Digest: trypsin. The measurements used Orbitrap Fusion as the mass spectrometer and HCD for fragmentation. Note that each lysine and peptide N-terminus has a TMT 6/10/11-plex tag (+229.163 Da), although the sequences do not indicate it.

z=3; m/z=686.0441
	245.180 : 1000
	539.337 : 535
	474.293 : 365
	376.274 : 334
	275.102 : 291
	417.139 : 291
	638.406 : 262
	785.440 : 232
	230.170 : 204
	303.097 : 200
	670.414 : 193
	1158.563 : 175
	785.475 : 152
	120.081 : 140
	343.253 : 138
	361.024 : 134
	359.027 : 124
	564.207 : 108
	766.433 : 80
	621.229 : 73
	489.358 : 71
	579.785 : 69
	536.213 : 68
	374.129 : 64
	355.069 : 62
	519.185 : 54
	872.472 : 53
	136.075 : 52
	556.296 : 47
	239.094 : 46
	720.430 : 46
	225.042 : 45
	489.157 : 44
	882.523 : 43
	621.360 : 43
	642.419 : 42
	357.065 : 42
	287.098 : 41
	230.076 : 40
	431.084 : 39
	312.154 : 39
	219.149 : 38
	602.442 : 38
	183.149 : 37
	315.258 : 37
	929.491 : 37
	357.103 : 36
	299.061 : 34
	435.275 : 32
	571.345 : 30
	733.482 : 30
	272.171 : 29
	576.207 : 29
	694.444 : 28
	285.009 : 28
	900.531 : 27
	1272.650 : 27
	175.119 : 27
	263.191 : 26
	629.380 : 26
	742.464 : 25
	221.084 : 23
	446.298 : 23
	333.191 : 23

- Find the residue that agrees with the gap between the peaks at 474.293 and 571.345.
  The step is 97.052; proline (P) has residue mass 97.053 and matches it.

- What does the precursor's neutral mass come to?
  The value is 2055.110 Da, the product of (m/z − 1.00728) and 3.

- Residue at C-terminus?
  It is lysine (K).

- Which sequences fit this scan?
  LMPVDSGNDLFVYK
Posterior probability: 0.99

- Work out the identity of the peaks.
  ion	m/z
y(2)+	539.337
b(2)+	474.293
y(1)+	376.274
y(3)+	638.406
b(5)+	785.440
intact tag	230.170
b(4)+	670.414
b(9)+	1158.563
y(4)+	785.475
immonium F	120.081
b(1)+	343.253
int DSGN	374.129
b(6)+	872.472
immonium Y	136.075
a(4)+	642.419
int GND	287.098
int ND	230.076
int PVD	312.154
a(1)+	315.258
b(7)+	929.491
b(3)+	571.345
a(2)+	446.298

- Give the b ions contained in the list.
  b1, b2, b3, b4, b5, b6, b7 and b9.